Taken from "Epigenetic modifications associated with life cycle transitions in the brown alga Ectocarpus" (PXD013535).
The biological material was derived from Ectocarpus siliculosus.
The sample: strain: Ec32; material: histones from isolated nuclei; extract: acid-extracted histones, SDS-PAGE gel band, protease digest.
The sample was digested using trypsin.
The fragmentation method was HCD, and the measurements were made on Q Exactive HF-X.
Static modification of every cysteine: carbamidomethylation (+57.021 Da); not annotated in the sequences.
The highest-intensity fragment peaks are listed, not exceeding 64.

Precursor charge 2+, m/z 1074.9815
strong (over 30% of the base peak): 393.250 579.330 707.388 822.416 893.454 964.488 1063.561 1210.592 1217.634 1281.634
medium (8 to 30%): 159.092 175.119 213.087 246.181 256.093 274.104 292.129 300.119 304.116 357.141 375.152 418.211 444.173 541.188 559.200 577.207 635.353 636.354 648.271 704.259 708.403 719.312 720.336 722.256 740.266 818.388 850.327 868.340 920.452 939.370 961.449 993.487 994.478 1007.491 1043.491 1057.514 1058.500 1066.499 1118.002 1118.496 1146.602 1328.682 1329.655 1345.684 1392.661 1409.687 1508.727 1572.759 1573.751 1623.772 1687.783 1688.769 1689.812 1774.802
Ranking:
* GSETSDYQAM(ox)VAADQWFVK: 99%
Modified residues: oxidation on M10
Molecular formula: C94H137N23O33S
Monoisotopic mass: 2147.9470 Da
Precursor error: +0.7 ppm
Bonds covered: 15 of 18
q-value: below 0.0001
Precursor neutral mass: 2147.948 Da
Assigned peaks: W immonium at 159.09; y2 at 246.18; b3-H2O at 256.09; b3 at 274.10; internal YQ at 292.13; internal TSD at 304.12; b4-H2O at 357.14; b4 at 375.15; y3 at 393.25; b5-H2O at 444.17; b6-H2O at 559.20; b6 at 577.21; y4 at 579.33; y5 at 707.39; b7-H2O at 722.26; b7 at 740.27; y6 at 822.42; b8-H2O at 850.33; b8 at 868.34; y7 at 893.45; b9 at 939.37; y8 at 964.49; y9 at 1063.56; y10-CH4SO at 1146.60; y10 at 1210.59; y11-CH4SO at 1217.63; y11 at 1281.63; y12-CH4SO at 1345.68; y12-NH3 at 1392.66; y12 at 1409.69; y13 at 1572.76; y13 iso1 at 1573.75; y14-CH4SO at 1623.77; y14 at 1687.78; y15 at 1774.80